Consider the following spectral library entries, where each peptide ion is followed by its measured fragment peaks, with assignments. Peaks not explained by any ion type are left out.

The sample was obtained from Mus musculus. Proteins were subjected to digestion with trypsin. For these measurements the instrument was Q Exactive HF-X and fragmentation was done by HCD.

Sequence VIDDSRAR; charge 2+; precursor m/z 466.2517
(72.082 31) imm. V
(86.097 39) imm. L/I
(88.040 9) imm. D
(112.087 8) imm. R-NH3
(158.093 27) y(1)-NH3+
(175.119 21) y(1)+
(185.165 71) a(2)+
(213.160 17) b(2)+
(245.148 100) y(4)++
(246.156 6) y(2)+
(294.148 3) y(5)-NH3++
(302.662 62) y(5)++
(360.176 15) y(6)++
(416.718 27) y(7)++
(457.243 6) precursor-H2O++
(472.263 7) y(4)-NH3+
(489.291 6) y(4)+
(587.289 4) y(5)-NH3+
(604.320 4) y(5)+
(702.317 19) y(6)-NH3+
(719.346 9) y(6)+
(815.398 5) y(7)-NH3+
Posterior probability: 99%

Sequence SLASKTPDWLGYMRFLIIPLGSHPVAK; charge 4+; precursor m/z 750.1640
(211.144 7) internal-IP
(216.134 8) internal-SK
(218.150 6) y(2)+
(272.160 6) b(3)+
(359.194 5) b(4)+
(414.272 20) y(4)+
(453.264 41) y(9)++
(487.288 6) b(5)+
(492.257 11) internal-PLGSH
(588.335 16) b(6)+
(638.363 5) y(6)+
(695.384 43) y(7)+
(800.412 7) b(8)+
(808.470 21) y(8)+
(877.442 16) b(15)++
(905.521 100) y(9)+
(925.477 6) b(16)-NH3++
(933.990 28) b(16)++
(950.039 12) y(17)++
(981.522 5) b(17)-H2O++
(982.023 7) b(17)-H2O++ 13C
(986.492 10) b(9)+
(990.526 40) b(17)++
(1018.598 4) y(10)+
(1047.065 14) b(18)++
(1205.658 6) y(21)++
Posterior probability: 99%

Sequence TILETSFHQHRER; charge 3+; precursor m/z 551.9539
(120.081 2) imm. F
(175.119 8) y(1)+
(187.144 79) a(2)+
(215.139 18) b(2)+
(243.135 2) internal-LE
(431.722 2) y(6)++
(480.575 2) y(11)+++
(505.259 2) y(7)++
(540.262 2) y(8)-NH3++
(548.770 5) y(8)++
(580.292 2) y(4)-NH3+
(590.788 5) y(9)-NH3++
(599.297 23) y(9)++
(654.811 6) y(10)-H2O++
(663.816 23) y(10)++
(708.355 2) y(5)-NH3+
(711.353 6) y(11)-H2O++
(711.850 14) y(11)-NH3++
(720.360 100) y(11)++
Posterior probability: 99%

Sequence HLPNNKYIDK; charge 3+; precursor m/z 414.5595
(86.097 54) imm. L/I
(110.071 91) imm. H
(129.102 100) y(1)-H2O+
(130.086 48) y(1)-NH3+
(136.076 32) imm. Y
(147.113 55) y(1)+
(212.102 7) internal-PN
(223.155 51) a(2)+
(244.129 6) y(2)-H2O+
(251.150 69) b(2)+
(262.140 28) y(2)+
(326.144 5) internal-PNN
(375.225 11) y(3)+
(408.883 5) precursor-NH3+++
(462.244 14) b(4)+
(487.749 8) y(8)-NH3++
(496.265 11) y(8)++
(538.287 17) y(4)+
Posterior probability: 99%